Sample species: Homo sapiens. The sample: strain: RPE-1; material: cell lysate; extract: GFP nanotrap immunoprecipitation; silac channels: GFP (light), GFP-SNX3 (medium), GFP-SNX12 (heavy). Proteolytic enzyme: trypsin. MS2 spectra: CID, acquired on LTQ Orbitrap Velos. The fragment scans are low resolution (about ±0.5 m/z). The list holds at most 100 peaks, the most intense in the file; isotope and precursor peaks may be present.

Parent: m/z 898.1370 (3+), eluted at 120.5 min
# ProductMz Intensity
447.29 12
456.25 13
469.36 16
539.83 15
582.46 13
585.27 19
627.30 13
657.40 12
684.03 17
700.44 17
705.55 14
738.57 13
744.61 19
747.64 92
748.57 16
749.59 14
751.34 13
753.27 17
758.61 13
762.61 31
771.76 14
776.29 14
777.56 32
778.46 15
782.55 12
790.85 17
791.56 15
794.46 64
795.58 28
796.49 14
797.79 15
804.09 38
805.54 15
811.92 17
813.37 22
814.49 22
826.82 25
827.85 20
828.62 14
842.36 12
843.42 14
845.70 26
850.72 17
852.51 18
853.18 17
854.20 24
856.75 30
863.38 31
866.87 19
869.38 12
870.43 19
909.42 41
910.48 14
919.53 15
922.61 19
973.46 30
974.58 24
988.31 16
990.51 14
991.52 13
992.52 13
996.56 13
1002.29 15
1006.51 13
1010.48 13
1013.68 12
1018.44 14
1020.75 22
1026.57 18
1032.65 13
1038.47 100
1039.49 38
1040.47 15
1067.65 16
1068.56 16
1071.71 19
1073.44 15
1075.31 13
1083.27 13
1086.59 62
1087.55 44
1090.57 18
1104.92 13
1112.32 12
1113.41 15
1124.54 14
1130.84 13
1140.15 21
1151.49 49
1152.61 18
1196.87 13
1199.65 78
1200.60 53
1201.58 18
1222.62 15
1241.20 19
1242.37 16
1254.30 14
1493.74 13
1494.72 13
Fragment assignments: 469.36 y5 | 582.46 y6 | 657.40 b5 | 747.64 y15²⁺ | 762.61 b15-H2O²⁺ | 794.46 y8 | 795.58 y8 13C | 804.09 y16²⁺ | 909.42 y9 | 910.48 y9 13C | 973.46 b9 | 1018.44 y21²⁺ | 1038.47 y10 | 1039.49 y10 13C | 1068.56 b10-H2O | 1083.27 y22²⁺ | 1086.59 b10 | 1087.55 b10 13C | 1151.49 y11 | 1152.61 y11 13C | 1199.65 b11 | 1200.60 b11 13C | 1222.62 y12 | 1241.20 b24²⁺ | 1493.74 y15 | 1494.72 y15 13C
Interpretation: K(+8.01)YDLESASAILPSSAIEDPDLGSLGK(+8.01) (almost certain)
Molecular formula: C105[13C]12H190N24[15N]4O43; Monoisotopic mass: 2691.3826 Da; Precursor error: +2.5 ppm; Backbone bonds with an ion: 13 of 25; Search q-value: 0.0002; Protein: Rab11 family-interacting protein 5 (RAB11FIP5, Q9BXF6); Observed mass: 2691.389 Da